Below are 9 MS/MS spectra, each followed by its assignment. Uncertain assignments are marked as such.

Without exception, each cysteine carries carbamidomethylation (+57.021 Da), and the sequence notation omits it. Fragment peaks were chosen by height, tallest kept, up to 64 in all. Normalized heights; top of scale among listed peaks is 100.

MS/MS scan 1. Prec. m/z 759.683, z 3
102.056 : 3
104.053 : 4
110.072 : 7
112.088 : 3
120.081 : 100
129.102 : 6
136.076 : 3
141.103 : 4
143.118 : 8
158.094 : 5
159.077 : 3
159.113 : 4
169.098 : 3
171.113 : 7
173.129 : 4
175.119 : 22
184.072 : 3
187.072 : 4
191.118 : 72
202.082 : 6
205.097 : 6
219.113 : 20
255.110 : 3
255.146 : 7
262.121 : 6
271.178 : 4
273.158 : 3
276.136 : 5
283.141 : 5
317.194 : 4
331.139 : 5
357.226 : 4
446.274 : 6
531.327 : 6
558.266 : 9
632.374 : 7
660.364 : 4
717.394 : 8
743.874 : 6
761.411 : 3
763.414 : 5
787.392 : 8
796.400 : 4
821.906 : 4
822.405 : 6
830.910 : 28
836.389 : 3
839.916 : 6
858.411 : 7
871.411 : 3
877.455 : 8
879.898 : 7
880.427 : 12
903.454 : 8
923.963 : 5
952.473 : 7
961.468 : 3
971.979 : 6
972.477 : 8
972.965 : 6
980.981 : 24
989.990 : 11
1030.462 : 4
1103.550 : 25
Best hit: AFGGSVSSGSRT(+79.97)PENMSVASLR
Confidence: 60%
Alternatives: AFGGSVSSGS(+79.97)RTPENMSVASLR [35%]
These differ only in where the modification sits.
Interpreted peaks for the first candidate:
175.119	y_1
446.274	y_4
632.374	y_6
763.414	y_7
877.455	y_8
1103.550	y_10
836.389	y_15^2
879.898	y_16^2
219.113	b_2
276.136	b_3
158.094	y_1-17
271.178	y_2-17
357.226	y_3-18
743.874	y_14-98^2
787.392	y_15-98^2
830.910	y_16-98^2
923.963	y_18-98^2
952.473	y_19-98^2
980.981	y_20-98^2
191.118	a_2
143.118	VA-28 internal
159.077	AS internal
171.113	VA internal
184.072	GGS-18 internal
202.082	GGS internal
205.097	FG internal
262.121	FGG internal
102.056	Imm-E
104.053	Imm-M
112.088	Imm-R-17
120.081	Imm-F

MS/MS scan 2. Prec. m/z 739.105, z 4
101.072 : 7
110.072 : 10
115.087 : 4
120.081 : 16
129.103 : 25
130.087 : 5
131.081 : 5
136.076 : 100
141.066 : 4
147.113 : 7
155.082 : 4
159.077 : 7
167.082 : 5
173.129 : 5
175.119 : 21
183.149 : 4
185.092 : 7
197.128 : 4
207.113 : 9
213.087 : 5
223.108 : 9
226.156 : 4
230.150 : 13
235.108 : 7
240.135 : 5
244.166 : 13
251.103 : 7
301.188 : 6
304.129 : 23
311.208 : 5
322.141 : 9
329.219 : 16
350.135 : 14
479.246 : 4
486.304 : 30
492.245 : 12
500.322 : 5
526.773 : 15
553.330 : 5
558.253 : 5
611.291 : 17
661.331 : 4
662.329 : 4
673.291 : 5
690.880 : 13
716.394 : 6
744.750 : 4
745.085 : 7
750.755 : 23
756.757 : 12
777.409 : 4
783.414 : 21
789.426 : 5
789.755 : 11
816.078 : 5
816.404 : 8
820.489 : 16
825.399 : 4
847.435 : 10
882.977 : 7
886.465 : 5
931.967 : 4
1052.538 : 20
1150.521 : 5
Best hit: ASYADPGSGRSS(+79.97)PGPLAVPSRPVT(+79.97)PTLR
Confidence: 45%
Alternatives: ASYADPGSGRSS(+79.97)PGPLAVPS(+79.97)RPVTPTLR [20%]; ASYADPGS(+79.97)GRSSPGPLAVPSRPVT(+79.97)PTLR [10%]; ASYADPGSGRS(+79.97)SPGPLAVPSRPVT(+79.97)PTLR [5%]
These differ only in where the modification sits.
Interpreted peaks for the first candidate:
175.119	y_1
486.304	y_4
816.078	y_23^3
159.077	b_2
322.141	b_3
553.330	y_10-98^2
820.489	y_16-98^2
141.066	b_2-18
304.129	b_3-18
131.081	a_2
350.135	YAD internal
136.076	Imm-Y

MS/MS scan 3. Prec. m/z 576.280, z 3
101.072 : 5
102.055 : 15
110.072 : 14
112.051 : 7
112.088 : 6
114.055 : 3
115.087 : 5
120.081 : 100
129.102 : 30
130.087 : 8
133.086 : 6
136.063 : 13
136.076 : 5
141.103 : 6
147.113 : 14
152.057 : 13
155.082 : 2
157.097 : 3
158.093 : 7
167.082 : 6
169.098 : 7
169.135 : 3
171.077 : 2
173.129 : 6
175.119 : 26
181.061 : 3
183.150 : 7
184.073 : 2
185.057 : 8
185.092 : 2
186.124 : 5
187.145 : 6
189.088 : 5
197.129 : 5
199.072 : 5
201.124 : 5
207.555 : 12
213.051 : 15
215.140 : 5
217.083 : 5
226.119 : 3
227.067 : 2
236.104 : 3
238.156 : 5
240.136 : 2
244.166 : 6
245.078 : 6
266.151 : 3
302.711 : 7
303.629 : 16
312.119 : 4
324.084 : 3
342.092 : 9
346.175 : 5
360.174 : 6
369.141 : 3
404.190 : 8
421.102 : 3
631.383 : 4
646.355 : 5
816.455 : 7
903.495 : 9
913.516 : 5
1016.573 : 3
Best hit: (+42.01)-AS(+79.97)ESTILSNAENLKK
Confidence: 55%
Alternatives: (+42.01)-ASES(+79.97)TILSNAENLKK [20%]; (+42.01)-ASEST(+79.97)ILSNAENLKK [15%]
These differ only in where the modification sits.
Interpreted peaks for the first candidate:
147.113	y_1
631.383	y_5
816.455	y_7
903.495	y_8
1016.573	y_9
114.055	b_1
129.102	y_1-18
130.087	y_1-17
312.119	b_3-98
102.055	Imm-E

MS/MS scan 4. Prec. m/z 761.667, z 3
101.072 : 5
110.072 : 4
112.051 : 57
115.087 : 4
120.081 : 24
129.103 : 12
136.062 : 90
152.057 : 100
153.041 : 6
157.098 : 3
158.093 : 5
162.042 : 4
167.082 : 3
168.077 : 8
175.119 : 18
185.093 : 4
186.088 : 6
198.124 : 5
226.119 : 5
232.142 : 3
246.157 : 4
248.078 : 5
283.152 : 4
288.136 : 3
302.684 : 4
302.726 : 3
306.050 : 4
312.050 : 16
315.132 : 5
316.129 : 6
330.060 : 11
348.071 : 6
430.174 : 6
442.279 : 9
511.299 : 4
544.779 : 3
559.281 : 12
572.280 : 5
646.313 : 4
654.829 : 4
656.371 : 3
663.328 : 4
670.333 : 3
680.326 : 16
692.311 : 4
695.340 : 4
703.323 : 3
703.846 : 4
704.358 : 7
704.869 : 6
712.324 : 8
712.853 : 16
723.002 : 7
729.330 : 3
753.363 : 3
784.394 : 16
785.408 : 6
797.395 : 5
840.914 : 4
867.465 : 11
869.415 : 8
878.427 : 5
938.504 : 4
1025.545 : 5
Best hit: QGFDGSGEVQGRNS(+79.97)PQPASER
Confidence: 90%
Bond coverage: 4 of 20
Interpreted peaks:
175.119	y_1
559.281	y_5
784.394	y_7
186.088	b_2
654.829	y_12-98^2
704.358	y_13-98^2
797.395	y_15-98^2
840.914	y_16-98^2
869.415	y_17-98^2
168.077	b_2-18
316.129	b_3-17
430.174	b_4-18
101.072	a_1
158.093	a_2
120.081	Imm-F

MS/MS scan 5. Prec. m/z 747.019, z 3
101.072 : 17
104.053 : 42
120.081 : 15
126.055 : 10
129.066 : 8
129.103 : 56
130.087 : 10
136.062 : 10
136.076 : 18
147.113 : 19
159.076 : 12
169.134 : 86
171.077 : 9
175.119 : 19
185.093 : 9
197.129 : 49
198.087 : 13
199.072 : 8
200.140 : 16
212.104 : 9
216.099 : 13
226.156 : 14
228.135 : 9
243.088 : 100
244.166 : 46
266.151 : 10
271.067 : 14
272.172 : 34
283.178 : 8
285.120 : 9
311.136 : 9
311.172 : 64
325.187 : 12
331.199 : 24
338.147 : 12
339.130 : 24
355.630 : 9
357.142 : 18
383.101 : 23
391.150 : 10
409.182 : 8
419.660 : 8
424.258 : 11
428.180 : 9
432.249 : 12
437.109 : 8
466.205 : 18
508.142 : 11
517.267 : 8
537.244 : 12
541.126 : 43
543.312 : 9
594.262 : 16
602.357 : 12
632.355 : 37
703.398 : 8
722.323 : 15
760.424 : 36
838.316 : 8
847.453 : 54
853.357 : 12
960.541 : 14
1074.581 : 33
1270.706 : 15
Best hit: QSS(+79.97)AAGQAGMPVNLSGTGLTSPK
Confidence: 90%
Alternatives: QS(+79.97)SAAGQAGMPVNLSGTGLTSPK [5%]
These differ only in where the modification sits.
Bond coverage: 14 of 22
Interpreted peaks for the first candidate:
147.113	y_1
244.166	y_2
331.199	y_3
432.249	y_4
602.357	y_6
703.398	y_7
760.424	y_8
847.453	y_9
960.541	y_10
1074.581	y_11
1270.706	y_13
216.099	b_2
383.101	b_3
838.316	b_9
129.103	y_1-18
130.087	y_1-17
226.156	y_2-18
198.087	b_2-18
199.072	b_2-17
285.120	b_3-98
437.109	b_4-17
508.142	b_5-17
101.072	a_1
311.172	PVN internal
424.258	PVNL internal
104.053	Imm-M

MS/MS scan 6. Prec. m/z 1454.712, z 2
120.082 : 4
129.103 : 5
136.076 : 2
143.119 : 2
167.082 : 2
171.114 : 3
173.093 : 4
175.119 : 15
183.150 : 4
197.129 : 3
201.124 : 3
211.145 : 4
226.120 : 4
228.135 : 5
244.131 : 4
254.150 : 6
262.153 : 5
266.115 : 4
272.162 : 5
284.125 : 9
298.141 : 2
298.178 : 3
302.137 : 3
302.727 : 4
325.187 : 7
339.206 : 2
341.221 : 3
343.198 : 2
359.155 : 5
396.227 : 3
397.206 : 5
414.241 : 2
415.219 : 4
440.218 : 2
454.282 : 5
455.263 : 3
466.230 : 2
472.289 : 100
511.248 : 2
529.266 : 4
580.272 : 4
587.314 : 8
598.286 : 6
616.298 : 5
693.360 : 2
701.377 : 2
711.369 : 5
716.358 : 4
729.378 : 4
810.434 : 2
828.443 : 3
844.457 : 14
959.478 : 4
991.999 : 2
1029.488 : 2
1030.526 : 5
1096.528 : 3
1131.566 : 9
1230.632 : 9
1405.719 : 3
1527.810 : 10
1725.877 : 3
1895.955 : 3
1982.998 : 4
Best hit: GLTAADSLVSGLES(+79.97)PSIVTADKEDPLSR
Confidence: 90%
Alternatives: GLTAADSLVS(+79.97)GLESPSIVTADKEDPLSR [5%]
These differ only in where the modification sits.
Bond coverage: 19 of 27
Interpreted peaks for the first candidate:
175.119	y_1
262.153	y_2
472.289	y_4
587.314	y_5
716.358	y_6
844.457	y_7
959.478	y_8
1030.526	y_9
1131.566	y_10
1230.632	y_11
1527.810	y_14
171.114	b_2
272.162	b_3
343.198	b_4
414.241	b_5
529.266	b_6
616.298	b_7
729.378	b_8
828.443	b_9
454.282	y_4-18
455.263	y_4-17
1725.877	y_16-98
1895.955	y_18-98
1982.998	y_19-98
991.999	y_19-98^2
254.150	b_3-18
325.187	b_4-18
396.227	b_5-18
511.248	b_6-18
598.286	b_7-18
711.369	b_8-18
810.434	b_9-18
143.119	a_2
1405.719	p-98^2
173.093	TA internal
183.150	PL-28 internal
201.124	SL internal
211.145	PL internal
244.131	DK internal
298.178	PSI internal
359.155	TAAD internal
415.219	DSLV internal

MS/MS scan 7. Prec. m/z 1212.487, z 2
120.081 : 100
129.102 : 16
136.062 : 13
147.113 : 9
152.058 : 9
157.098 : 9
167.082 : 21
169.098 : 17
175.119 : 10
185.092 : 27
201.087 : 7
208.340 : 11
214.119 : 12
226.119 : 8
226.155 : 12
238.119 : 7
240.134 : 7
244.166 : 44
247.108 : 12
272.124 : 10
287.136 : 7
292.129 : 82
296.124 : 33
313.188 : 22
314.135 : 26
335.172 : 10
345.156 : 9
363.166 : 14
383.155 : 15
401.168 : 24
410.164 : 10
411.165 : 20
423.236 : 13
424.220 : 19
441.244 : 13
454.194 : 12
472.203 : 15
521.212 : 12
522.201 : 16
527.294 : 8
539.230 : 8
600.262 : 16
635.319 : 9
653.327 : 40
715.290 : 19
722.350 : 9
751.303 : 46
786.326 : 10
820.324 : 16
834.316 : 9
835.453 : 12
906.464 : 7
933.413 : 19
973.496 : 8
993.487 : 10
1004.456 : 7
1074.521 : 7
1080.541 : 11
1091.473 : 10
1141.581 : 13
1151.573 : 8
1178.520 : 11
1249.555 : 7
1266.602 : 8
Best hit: SGFAPSESAQDASSALS(+79.97)PDQS(+79.97)PK
Confidence: 99%
Bond coverage: 6 of 22
Interpreted peaks:
147.113	y_1
244.166	y_2
411.165	y_3
751.303	y_6
292.129	b_3
363.166	b_4
129.102	y_1-18
226.155	y_2-18
313.188	y_3-98
441.244	y_4-98
521.212	y_4-18
522.201	y_4-17
653.327	y_6-98
820.324	y_7-98
933.413	y_8-98
1091.473	y_10-98
1178.520	y_11-98
1249.555	y_12-98
345.156	b_4-18
335.172	a_4
157.098	PS-28 internal
167.082	PS-18 internal
169.098	AP internal
185.092	PS internal
287.136	SAQ internal
296.124	PSE-18 internal
314.135	PSE internal
401.168	PSES internal
472.203	PSESA internal
600.262	PSESAQ internal
120.081	Imm-F

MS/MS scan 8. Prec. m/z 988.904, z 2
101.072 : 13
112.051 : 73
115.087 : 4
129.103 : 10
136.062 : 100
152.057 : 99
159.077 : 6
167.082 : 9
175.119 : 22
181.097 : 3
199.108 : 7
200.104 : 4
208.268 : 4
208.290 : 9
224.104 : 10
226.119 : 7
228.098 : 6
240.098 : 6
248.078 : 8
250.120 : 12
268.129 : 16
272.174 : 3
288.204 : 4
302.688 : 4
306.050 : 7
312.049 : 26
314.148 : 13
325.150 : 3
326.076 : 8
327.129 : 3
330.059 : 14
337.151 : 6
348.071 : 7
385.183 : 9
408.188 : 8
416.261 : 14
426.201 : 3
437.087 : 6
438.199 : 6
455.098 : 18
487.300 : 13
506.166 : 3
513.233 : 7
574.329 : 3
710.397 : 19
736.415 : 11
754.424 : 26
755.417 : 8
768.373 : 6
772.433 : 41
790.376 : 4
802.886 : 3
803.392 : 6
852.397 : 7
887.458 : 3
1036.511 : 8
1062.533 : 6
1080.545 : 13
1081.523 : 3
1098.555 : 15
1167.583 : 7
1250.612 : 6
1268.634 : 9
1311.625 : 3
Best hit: TGS(+79.97)PTSTS(+79.97)PNDPTSAGAIR
Confidence: 95%
Bond coverage: 10 of 18
Interpreted peaks:
175.119	y_1
288.204	y_2
416.261	y_4
487.300	y_5
574.329	y_6
772.433	y_8
887.458	y_9
1098.555	y_11
159.077	b_2
326.076	b_3
754.424	y_8-18
1080.545	y_11-18
1081.523	y_11-17
1167.583	y_12-98
1268.634	y_13-98
228.098	b_3-98
325.150	b_4-98
426.201	b_5-98
506.166	b_5-18
513.233	b_6-98
200.104	AGA internal
327.129	PND internal

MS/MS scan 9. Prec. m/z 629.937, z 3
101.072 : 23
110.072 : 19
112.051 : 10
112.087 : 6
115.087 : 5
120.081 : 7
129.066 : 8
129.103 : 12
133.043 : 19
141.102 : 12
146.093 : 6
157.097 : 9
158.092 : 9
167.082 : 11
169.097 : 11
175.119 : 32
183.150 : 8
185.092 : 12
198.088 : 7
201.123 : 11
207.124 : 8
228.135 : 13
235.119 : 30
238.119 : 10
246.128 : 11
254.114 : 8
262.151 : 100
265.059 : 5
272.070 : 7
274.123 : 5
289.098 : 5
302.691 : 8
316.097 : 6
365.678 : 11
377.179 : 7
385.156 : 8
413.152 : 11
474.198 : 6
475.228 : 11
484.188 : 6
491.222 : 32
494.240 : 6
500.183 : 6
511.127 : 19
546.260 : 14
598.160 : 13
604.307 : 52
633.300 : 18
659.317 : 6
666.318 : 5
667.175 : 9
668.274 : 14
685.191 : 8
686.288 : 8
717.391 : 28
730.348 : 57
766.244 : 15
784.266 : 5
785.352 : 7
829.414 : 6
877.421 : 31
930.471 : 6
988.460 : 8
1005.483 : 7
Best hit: S(+79.97)PSMDSVVQCLLNDSR
Confidence: 60%
Alternatives: SPS(+79.97)MDSVVQCLLNDSR [35%]
These differ only in where the modification sits.
Interpreted peaks for the first candidate:
175.119	y_1
262.151	y_2
377.179	y_3
491.222	y_4
604.307	y_5
717.391	y_6
877.421	y_7
1005.483	y_8
265.059	b_2
598.160	b_5
685.191	b_6
784.266	b_7
158.092	y_1-17
474.198	y_4-17
988.460	y_8-17
494.240	y_8-18^2
167.082	b_2-98
254.114	b_3-98
385.156	b_4-98
500.183	b_5-98
667.175	b_6-18
686.288	b_7-98
766.244	b_7-18
785.352	b_8-98
157.097	PS-28 internal
185.092	PS internal
228.135	VQ internal
246.128	CL-28 internal
274.123	CL internal
289.098	QC internal
101.072	Imm-Q
112.087	Imm-R-17
133.043	Imm-C(cam)

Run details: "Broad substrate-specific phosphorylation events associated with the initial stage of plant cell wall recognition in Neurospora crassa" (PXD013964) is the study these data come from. Sample: Neurospora crassa. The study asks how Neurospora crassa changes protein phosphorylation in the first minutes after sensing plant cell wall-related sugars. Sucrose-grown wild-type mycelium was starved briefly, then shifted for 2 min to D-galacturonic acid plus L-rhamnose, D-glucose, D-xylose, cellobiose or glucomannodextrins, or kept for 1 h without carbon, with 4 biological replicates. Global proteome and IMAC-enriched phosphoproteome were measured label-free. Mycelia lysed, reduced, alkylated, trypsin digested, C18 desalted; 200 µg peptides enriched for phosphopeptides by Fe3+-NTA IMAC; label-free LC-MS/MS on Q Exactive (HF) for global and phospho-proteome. Digestion was done with trypsin.